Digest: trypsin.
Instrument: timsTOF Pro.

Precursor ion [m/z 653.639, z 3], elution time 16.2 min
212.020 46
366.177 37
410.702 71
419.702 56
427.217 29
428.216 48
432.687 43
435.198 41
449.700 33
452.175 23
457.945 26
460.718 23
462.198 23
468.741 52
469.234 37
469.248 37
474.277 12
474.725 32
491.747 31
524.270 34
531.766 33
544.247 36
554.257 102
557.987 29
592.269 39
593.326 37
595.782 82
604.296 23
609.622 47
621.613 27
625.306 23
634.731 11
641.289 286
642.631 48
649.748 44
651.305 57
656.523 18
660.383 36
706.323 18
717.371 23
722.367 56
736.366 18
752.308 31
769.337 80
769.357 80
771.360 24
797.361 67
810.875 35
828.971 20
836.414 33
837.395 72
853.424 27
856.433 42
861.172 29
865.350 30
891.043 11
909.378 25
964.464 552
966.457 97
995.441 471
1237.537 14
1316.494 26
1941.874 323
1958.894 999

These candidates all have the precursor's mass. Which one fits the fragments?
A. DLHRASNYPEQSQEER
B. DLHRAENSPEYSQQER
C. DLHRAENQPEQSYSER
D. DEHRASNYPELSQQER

Answer C: DLHRAENQPEQSYSER. Matched b and y ion counts: 4 for A, 6 for B, 13 for C and 0 for D.

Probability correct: 99%
What each peak is: 1958.894 [precursor] | 964.464 [b8] | 995.441 [y8] | 641.289 [y5] | 554.257 [y4] | 595.782 [b10++] | 769.357 [y6] | 797.361 [y13++] | 651.305 [b11-NH3++] | 722.367 [b6] | 593.326 [b5] | 366.177 [b3] | 449.700 [y7++] | 836.414 [b7] | 752.308 [y6-NH3] | 1237.537 [y10]